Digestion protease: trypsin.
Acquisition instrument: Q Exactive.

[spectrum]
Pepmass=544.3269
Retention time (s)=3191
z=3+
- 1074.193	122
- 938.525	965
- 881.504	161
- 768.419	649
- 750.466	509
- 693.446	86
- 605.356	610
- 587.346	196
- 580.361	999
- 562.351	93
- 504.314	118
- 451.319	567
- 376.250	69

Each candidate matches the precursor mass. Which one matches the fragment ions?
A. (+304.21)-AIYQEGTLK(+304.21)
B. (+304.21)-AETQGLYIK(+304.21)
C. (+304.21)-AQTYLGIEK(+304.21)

C, i.e. (+304.21)-AQTYLGIEK(+304.21).

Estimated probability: 99%
Fragment ions:
b1	376.250
y1	451.319
b2	504.314
y2-H2O	562.351
y2	580.361
b3-H2O	587.346
b3	605.356
y3	693.446
y4	750.466
b4	768.419
b5	881.504
b6	938.525